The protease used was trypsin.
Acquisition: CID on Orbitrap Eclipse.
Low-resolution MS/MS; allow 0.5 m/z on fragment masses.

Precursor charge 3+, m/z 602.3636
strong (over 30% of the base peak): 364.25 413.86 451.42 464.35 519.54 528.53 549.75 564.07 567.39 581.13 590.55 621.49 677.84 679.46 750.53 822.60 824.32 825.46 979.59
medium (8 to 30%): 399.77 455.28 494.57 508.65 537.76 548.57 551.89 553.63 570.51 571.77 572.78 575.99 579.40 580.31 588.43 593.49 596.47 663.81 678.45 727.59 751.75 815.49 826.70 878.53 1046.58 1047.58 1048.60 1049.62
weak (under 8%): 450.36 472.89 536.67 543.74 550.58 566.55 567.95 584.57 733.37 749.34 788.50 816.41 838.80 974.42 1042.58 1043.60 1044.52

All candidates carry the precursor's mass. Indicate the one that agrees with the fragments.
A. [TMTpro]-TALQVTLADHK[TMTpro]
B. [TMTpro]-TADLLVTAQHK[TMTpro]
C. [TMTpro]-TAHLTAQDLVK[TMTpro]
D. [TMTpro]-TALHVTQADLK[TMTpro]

The peptide is [TMTpro]-TALHVTQADLK[TMTpro] (D). For the b and y ions, the match counts are 5 for A, 5 for B, 9 for C and 15 for D.

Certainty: almost certain, 99%
Fragment annotation:
ion	m/z
b4^2	364.25
b5^2	413.86
y1	451.42
b6-H2O^2	455.28
b6^2	464.35
b7^2	528.53
b8^2	564.07
b3	590.55
precursor-H2O^3	596.47
b9^2	621.49
b10^2	677.84
y3	679.46
b4	727.59
y4	750.53
y5	878.53
y6	979.59